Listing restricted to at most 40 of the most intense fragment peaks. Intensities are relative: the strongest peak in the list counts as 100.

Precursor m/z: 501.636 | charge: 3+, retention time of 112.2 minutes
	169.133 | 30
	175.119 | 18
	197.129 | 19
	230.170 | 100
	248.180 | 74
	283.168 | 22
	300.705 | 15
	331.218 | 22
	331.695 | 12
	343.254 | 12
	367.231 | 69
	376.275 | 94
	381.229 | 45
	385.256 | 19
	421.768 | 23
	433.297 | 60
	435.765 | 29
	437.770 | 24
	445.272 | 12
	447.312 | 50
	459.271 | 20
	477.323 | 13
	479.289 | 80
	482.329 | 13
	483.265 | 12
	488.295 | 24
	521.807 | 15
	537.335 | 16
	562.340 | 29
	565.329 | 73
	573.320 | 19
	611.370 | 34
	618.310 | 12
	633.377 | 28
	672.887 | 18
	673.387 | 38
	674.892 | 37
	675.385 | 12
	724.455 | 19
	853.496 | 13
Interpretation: [TMT6plex]-IRELEAEGK[TMT6plex]
ID confidence: high
Modifications: a TMT 6/10/11-plex tag on the N-terminus and a TMT 6/10/11-plex tag on K9; Theoretical neutral mass: 1501.8870 Da; Matched intensity: 34%; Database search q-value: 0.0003; Precursor neutral mass: 1501.886 Da; Residues the ladder does not order: R2-E5
Fragment matches:
| m/z | ion |
|---|---|
| 230.17 | whole tag |
| 376.28 | y1 |
| 433.30 | y2 |
| 611.37 | b3-NH3 |
| 435.77 | b5^2 |
| 562.34 | y3 |
| 633.38 | y4 |
| 724.46 | b4-NH3 |
| 853.50 | b5-NH3 |
| 482.33 | b2-NH3 |
| 343.25 | b1 |

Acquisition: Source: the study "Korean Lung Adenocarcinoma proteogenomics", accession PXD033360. Species of origin: Homo sapiens. Sample conditions: material: lung tissue; clinical group: never-smoker lung adenocarcinoma without EGFR or ALK alteration; extract: tryptic peptides, high-pH reversed-phase fraction, global proteome; fraction: 11. Digestion of the proteins employed trypsin. The fragmentation method was HCD, and the measurements were made on Q Exactive.